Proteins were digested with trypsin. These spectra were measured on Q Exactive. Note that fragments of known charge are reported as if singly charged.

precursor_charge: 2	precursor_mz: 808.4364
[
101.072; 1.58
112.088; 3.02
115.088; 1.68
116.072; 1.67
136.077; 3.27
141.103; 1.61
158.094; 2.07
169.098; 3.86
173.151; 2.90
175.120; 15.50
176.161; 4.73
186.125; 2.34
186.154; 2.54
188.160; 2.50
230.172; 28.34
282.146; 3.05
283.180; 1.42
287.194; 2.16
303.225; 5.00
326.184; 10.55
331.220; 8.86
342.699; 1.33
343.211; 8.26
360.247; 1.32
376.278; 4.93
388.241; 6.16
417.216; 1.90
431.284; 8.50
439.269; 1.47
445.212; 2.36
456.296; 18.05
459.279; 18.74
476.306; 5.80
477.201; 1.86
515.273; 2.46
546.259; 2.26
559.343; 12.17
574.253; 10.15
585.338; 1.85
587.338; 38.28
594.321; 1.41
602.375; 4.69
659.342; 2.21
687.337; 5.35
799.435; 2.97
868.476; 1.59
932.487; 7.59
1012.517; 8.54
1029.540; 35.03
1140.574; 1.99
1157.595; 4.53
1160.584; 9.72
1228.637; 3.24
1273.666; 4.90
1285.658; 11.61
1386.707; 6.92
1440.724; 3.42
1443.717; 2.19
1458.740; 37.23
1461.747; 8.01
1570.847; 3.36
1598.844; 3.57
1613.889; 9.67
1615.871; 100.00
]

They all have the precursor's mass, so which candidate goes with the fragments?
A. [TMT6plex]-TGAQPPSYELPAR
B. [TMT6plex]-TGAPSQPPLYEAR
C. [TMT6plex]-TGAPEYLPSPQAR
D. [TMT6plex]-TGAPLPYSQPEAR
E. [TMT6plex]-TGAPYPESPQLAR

A = [TMT6plex]-TGAQPPSYELPAR.

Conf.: 99%
Marked peaks: immonium Q at 101.072 | immonium R-NH3 at 112.088 | immonium Y at 136.077 | PA-CO internal at 141.103 | y1-NH3 at 158.094 | PA internal at 169.098 | y1 at 175.120 | intact tag at 230.172 | PPS internal at 282.146 | a1 at 303.225 | y3-NH3 at 326.184 | b1 at 331.220 | y3 at 343.211 | a2 at 360.247 | b2 at 388.241 | a3 at 431.284 | y4-NH3 at 439.269 | PPSY internal at 445.212 | y4 at 456.296 | b3 at 459.279 | PSYE internal at 477.201 | y9^2+ at 515.273 | a4 at 559.343 | PPSYE internal at 574.253 | y5 at 585.338 | b4 at 587.338 | PPSYEL internal at 687.337 | prec-H2O^2+ at 799.435 | b7 at 868.476 | y8 at 932.487 | y9-NH3 at 1012.517 | y9 at 1029.540 | y10-NH3 at 1140.574 | y10 at 1157.595 | b9 at 1160.584 | y11 at 1228.637 | b10 at 1273.666 | y12 at 1285.658 | prec at 1615.871